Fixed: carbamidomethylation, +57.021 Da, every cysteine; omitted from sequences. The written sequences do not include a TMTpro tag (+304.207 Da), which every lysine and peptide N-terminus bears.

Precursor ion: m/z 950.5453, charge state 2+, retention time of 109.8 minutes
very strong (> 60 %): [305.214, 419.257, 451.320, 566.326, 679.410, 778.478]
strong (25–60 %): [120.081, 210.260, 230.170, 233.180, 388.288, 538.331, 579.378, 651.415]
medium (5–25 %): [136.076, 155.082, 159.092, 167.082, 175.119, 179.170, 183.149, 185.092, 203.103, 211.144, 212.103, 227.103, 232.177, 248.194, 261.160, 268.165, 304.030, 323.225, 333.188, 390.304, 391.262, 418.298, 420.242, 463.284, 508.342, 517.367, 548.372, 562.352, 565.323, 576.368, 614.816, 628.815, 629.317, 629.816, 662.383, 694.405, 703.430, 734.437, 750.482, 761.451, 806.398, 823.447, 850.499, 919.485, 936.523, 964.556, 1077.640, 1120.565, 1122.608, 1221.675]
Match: NFIVWLEDQK (confident, 99%)
Elemental formula: C77[13C]14H140N16[15N]4O23
Error: +0.5 ppm
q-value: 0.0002
Measured neutral mass: 1899.076 Da
Order not fixed by the main ion series: none
Marked peaks: 566.326 (b2), 679.410 (b3), 419.257 (b1), 778.478 (b4), 305.214 (whole tag), 451.320 (y1), 538.331 (a2), 120.081 (Imm-F), 651.415 (a3), 579.378 (y2), 694.405 (y3), 562.352 (y2-NH3), 823.447 (y4), 159.092 (Imm-W), 936.523 (y5), 964.556 (b5), 1122.608 (y6), 391.262 (a1), 261.160 (int(FI)), 750.482 (a4), 1077.640 (b6), 1221.675 (y7), 662.383 (b3-NH3), 761.451 (b4-NH3)

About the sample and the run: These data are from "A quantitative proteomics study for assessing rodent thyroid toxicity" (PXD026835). The sample material stems from Rattus norvegicus. Conditions of this sample: strain: Wistar (RjHan:WI), male; material: liver; fraction: 1. The proteins underwent trypsin digestion. Spectra were recorded on Q Exactive HF using HCD fragmentation.